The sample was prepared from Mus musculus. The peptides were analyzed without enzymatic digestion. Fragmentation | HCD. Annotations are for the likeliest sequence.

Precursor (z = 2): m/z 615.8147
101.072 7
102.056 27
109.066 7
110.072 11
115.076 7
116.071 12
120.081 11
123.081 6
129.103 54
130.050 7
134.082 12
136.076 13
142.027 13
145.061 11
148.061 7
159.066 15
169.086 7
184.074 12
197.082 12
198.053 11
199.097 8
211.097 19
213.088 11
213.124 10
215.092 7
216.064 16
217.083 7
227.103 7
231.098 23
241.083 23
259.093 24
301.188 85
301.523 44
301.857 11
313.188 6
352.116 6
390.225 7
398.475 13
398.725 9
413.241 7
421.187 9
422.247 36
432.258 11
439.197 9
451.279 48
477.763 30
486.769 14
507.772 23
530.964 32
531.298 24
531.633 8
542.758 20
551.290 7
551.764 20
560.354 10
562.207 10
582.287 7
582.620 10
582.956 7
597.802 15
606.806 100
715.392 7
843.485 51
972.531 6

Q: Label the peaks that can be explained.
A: 432.258 is y3, 560.354 is y4, 843.485 is y6, 422.247 is y6++, 972.531 is y7, 486.769 is y7++, 551.290 is y8++, 259.093 is b2, 542.758 is b8++, 129.103 is y1-H2O, 413.241 is y6-H2O++, 477.763 is y7-H2O++, 241.083 is b2-H2O, 102.056 is a1, 231.098 is a2, 606.806 is prec-H2O++

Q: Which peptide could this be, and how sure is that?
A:
1. EEEPWKREK: 0.99

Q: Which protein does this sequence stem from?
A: Excitatory amino acid transporter 2 (Slc1a2, P43006), residues 564 to 572.